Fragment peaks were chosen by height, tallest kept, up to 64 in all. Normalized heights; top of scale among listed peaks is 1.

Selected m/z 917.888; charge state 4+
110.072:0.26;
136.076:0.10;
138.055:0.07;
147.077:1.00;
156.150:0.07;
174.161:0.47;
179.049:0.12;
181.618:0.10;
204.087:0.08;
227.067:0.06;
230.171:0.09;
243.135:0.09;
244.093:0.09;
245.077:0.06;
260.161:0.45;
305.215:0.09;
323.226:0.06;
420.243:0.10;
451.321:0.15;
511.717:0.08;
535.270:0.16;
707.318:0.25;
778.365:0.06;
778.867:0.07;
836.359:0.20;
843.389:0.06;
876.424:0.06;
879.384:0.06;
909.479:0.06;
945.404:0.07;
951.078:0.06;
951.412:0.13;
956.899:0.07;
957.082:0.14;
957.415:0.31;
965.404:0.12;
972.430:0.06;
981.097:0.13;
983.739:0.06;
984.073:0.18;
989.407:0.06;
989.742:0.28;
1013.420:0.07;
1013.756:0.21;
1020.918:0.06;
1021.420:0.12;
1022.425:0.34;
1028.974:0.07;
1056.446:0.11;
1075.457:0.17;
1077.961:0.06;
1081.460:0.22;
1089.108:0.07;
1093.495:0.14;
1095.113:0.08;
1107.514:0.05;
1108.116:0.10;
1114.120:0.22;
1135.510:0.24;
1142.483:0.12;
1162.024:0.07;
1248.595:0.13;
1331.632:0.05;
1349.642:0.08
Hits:
- [TMTpro]-DDGDEEGLLTHS[Phospho]EEELEHSQDTDAEDGALQ (high)
Molecular formula: C139[13C]7H224N37[15N]2O69P
Calculated monoisotopic mass: 3667.5131 Da
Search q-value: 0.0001
Species: Mus musculus
Residues the ladder does not order: G3-D4, H11-E14, L16-D23, A24-A28
Peak annotations:
147.077,y1
260.161,y2
1022.425,b7
110.072,immonium H
707.318,b4
1135.510,b8
836.359,b5
535.270,b2
1248.595,b9
965.404,b6
1021.420,b15^2+i
420.243,b1
244.093,int. QD
305.215,tag ion
243.135,y2-NH3
1349.642,b10
778.867,b12-H3PO4^2+i
879.384,y16^2
1020.918,b15^2
989.407,b23^3
778.365,b12-H3PO4^2
245.077,int. DE
227.067,int. DE-H2O
1331.632,b10-H2O
1107.514,a8

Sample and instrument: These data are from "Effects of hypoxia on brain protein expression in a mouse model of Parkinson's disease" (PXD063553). Sampled organism(s): Mus musculus. Sample conditions: strain: C57BL/6J; material: substantia nigra; extract: phosphopeptide enrichment (Fe-NTA); method: TMTpro multiplex, Orbitrap LC-MS/MS; mixed conditions: alpha-synuclein monomer or preformed fibril injection, normoxia (21% oxygen) or hypoxia (11% oxygen). The digest was prepared with trypsin. Fragmentation mode: HCD.